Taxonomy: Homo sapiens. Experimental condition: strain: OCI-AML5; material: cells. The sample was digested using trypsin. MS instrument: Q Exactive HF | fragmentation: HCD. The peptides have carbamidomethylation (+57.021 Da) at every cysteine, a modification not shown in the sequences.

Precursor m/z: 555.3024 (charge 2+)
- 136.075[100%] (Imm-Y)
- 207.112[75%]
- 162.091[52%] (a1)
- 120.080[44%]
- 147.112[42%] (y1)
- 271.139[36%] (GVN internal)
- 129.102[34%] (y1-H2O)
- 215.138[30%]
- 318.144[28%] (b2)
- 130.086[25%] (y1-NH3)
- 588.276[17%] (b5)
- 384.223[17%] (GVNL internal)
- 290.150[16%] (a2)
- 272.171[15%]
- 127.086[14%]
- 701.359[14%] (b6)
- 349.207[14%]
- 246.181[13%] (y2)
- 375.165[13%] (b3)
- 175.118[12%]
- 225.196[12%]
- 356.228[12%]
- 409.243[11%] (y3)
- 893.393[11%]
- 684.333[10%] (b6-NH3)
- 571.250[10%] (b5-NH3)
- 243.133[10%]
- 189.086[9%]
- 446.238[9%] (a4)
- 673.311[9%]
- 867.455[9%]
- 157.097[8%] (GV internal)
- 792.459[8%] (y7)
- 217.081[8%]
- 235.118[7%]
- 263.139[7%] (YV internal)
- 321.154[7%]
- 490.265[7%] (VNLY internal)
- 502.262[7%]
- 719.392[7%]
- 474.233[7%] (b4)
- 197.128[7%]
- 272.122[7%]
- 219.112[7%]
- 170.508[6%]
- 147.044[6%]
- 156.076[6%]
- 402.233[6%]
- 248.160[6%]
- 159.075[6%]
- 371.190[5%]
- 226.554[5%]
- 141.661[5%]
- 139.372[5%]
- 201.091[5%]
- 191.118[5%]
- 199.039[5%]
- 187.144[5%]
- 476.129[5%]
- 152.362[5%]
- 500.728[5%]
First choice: [+26.0157]-YQGVNLYVK (prob. 90%)
Modifications: an acetaldehyde adduct on the N-terminus
Monoisotopic mass: 1108.5917 Da
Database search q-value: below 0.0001